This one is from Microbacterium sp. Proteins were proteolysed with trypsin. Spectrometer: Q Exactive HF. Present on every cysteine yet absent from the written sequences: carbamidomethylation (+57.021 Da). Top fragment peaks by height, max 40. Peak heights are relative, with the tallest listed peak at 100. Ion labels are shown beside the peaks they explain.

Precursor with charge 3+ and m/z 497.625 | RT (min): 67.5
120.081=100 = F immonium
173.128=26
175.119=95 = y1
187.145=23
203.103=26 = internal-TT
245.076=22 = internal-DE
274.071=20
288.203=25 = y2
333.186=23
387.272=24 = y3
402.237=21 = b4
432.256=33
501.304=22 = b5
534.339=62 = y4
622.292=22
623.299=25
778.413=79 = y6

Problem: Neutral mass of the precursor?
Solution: 1489.853 Da. Working: subtract the proton mass 1.00728 from the m/z, then multiply by 3.

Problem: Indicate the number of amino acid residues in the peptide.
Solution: It has 13 residues.

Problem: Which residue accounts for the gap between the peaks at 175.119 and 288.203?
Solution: Gap: 113.084 | Match: leucine or isoleucine (L/I) | Residue mass: 113.084

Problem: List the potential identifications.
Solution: KTTAVIVDEFVLR (secure, 99%)

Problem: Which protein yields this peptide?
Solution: Glycosyltransferase (F6W70_05860, A0AAD3ZZV8, Microbacterium maritypicum), residues 208 to 220; the same sequence is also encoded elsewhere (other genes: 2).

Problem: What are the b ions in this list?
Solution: b4 and b5.